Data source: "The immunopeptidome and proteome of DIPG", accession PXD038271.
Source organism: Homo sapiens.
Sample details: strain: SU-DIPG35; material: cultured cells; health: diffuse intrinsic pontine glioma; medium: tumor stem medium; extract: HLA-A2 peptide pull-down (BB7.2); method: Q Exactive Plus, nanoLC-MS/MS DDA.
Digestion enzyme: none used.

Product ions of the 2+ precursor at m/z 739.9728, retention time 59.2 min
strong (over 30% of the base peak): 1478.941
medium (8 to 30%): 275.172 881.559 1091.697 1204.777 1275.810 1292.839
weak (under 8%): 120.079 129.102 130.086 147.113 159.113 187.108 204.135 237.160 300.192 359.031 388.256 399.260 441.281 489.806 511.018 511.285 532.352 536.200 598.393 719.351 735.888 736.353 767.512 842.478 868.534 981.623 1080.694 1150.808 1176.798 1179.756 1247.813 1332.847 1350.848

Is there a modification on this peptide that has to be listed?
None.

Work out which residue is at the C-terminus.
Lysine, i.e. K.

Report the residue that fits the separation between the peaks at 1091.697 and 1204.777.
Observed difference: 113.080. Matching residue: leucine or isoleucine (L/I). Residue mass: 113.084.

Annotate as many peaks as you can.
129.10 [y1-H2O]; 130.09 [y1-NH3]; 147.11 [y1]; 159.11 [a2]; 187.11 [b2]; 204.14 [y2]; 275.17 [y3]; 300.19 [b3]; 388.26 [y4]; 399.26 [b4]; 441.28 [b8²⁺]; 489.81 [b9²⁺]; 598.39 [y6]; 767.51 [b7]; 868.53 [y8]; 881.56 [b8]; 981.62 [y9]; 1080.69 [y10]; 1091.70 [b10]; 1179.76 [y11]; 1204.78 [b11]; 1275.81 [b12]; 1292.84 [y12]; 1332.85 [b13]; 1478.94 [prec]

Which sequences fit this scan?
SVIVVLRNPLIAGK
Est. probability: 0.99

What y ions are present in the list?
y1, y2, y3, y4, y6, y8, y9, y10, y11 and y12.